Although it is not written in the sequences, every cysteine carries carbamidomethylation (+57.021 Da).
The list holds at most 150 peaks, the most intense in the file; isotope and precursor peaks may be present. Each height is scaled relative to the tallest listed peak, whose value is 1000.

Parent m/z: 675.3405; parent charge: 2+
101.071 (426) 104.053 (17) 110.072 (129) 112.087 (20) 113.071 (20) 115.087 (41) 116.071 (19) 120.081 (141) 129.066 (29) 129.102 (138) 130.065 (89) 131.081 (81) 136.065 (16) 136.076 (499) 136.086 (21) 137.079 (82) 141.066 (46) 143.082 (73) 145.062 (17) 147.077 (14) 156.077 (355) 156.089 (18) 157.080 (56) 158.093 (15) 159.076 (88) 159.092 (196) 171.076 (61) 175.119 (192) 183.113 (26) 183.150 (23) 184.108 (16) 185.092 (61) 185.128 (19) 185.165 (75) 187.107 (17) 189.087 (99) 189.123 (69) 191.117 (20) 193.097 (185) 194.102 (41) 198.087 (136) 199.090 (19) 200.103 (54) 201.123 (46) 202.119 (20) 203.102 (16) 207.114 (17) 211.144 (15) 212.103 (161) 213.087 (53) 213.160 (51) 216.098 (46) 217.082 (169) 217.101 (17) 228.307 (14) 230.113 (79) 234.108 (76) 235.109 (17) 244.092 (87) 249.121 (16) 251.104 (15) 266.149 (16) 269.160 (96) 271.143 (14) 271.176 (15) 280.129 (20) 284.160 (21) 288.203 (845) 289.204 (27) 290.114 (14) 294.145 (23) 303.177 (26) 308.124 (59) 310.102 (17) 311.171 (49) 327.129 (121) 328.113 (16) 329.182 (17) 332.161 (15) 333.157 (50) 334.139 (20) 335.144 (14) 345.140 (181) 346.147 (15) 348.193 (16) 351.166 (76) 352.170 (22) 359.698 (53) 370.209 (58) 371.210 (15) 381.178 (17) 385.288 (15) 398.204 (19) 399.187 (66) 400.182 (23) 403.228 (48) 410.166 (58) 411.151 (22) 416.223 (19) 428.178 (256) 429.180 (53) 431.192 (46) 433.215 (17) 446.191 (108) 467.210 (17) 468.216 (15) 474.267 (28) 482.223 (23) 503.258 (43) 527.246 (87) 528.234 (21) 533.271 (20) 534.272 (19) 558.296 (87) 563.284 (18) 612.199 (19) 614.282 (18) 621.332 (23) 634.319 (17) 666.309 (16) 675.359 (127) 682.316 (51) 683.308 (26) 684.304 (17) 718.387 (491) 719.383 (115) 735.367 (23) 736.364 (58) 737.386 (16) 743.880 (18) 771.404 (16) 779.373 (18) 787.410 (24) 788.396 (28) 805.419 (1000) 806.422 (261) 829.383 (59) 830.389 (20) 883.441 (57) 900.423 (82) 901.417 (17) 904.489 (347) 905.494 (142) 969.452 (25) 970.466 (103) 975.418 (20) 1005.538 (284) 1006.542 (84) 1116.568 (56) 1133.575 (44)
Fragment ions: imm Q 101.071; imm R-NH3 112.087; imm F 120.081; y1-NH3 158.093; y1 175.119; int(TV-H2O) 183.113; int(SP) 185.092; int(VS) 187.107; a2 189.087; int(TV) 201.123; int(QT-CO) 202.119; int(QT-H2O) 212.103; int(DQ-CO) 216.098; b2 217.082; int(DQ-CO) 13C 217.101; int(QT) 230.113; int(DQ) 244.092; int(VSP-H2O) 266.149; y2-NH3 271.176; int(VSP) 284.160; y2 288.203; y2 13C 289.204; int(QTV-H2O) 311.171; b3-H2O 327.129; b3-NH3 328.113; int(QTV) 329.182; int(SPF) 332.161; int(FAD) 334.139; b3 345.140; b3 13C 346.147; y6++ 359.698; y3 403.228; b4-H2O 428.178; b4-H2O 13C 429.180; int(PFAD) 431.192; b4 446.191; y4 474.267; b5-H2O 527.246; b5-NH3 528.234; y10-H2O++ 558.296; b6-H2O 614.282; y5 621.332; y6 718.387; y7-H2O 787.410; y7-NH3 788.396; y7 805.419; y7 13C 806.422; y8 904.489; y8 13C 905.494; y9 1005.538; y9 13C 1006.542; y10-NH3 1116.568
Hits: {"TDQTVSPFADIR": "near certain"}
Formula: C58H92N16O21
Theoretical neutral mass: 1348.6623 Da
Error: +3.1 ppm
Share of listed intensity explained: 57%
Bond coverage: 10 of 11
Protein match: Nicotinate-nucleotide--dimethylbenzimidazole phosphoribosyltransferase (CCNA_01367, A0A0H3C745)
Protein positions: 2-13
Taxon: Caulobacter vibrioides
Order not fixed by the main ion series: T1-D2

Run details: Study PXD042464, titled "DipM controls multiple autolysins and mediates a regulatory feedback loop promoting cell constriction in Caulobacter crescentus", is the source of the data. Sample species: Caulobacter vibrioides. Digestion was done with trypsin. Tandem mass spectra were obtained on Q Exactive Plus by means of HCD fragmentation.